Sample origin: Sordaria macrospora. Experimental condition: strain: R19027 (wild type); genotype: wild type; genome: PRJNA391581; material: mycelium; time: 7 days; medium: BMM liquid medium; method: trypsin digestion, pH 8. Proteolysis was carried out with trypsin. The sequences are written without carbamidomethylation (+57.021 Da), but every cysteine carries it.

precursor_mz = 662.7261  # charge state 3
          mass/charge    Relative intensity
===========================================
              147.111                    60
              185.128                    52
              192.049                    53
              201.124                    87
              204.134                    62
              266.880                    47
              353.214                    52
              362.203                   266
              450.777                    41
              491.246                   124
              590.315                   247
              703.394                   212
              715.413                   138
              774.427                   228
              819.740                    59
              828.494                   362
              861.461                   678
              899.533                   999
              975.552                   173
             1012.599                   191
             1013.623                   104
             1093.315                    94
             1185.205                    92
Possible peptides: {"LSFKAPAIALLSALVESAGK": "firm, 99%"}
PTMs: none | Elemental formula: C92H156N22O26 | Mass error: +0.2 ppm | Cleavages seen: 12 of 19 | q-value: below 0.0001 | Source protein: Nucleoporin NUP188 (SMACR_02230, A0A8S8ZMT2) | Residues: 1072-1091
Annotation:
* 147.111 = y1+
* 185.128 = internal AI
* 201.124 = b2+
* 204.134 = y2+
* 362.203 = y4+
* 491.246 = y5+
* 590.315 = y6+
* 703.394 = y7+
* 715.413 = b7+
* 774.427 = y8+
* 828.494 = b8+
* 861.461 = y9+
* 899.533 = b9+